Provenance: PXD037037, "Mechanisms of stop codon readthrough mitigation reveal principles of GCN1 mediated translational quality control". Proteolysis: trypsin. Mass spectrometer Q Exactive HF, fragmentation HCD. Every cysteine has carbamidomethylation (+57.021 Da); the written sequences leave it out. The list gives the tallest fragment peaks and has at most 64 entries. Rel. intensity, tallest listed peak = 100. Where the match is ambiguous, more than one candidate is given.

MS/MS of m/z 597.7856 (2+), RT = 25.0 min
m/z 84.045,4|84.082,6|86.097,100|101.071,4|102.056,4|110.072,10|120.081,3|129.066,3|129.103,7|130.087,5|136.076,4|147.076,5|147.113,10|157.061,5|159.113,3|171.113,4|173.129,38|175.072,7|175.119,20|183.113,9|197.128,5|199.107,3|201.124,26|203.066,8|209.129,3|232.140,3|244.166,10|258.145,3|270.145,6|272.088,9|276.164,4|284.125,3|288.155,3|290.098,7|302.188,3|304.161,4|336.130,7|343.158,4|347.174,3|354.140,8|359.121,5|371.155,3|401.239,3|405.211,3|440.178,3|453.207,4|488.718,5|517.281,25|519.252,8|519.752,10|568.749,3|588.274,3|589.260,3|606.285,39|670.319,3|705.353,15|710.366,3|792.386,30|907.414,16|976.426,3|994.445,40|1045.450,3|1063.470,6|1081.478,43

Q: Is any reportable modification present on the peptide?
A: No modification to report.

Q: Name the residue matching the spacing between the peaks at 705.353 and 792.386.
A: Gap 87.033: serine (S), residue mass 87.032.

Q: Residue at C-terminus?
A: Arginine (R).

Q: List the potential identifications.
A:
* ISSDSVSNTER [0.99]

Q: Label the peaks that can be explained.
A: imm L/I 86.10; y10 1081.48; y9 994.45; y5 606.29; a2 173.13; y7 792.39; b2 201.12; y1 175.12; y8 907.41; y6 705.35; b2-H2O 183.11; internal-SSD-H2O 272.09; internal-SD 203.07; y4 519.25; internal-SS 175.07; internal-SSD 290.10; b3-H2O 270.15; y10-H2O 1063.47; y9-H2O++ 488.72; internal-SS-CO 147.08; internal-SS-H2O 157.06; imm E 102.06; imm E-H2O 84.05; y2 304.16; y9-H2O 976.43; y5-H2O 588.27; y3 405.21; b3 288.16

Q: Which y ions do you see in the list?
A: y1, y2, y3, y4, y5, y6, y7, y8, y9 and y10.

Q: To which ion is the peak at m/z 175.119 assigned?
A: That peak, m/z 175.119, is y1: the last residue (R), charge 1+.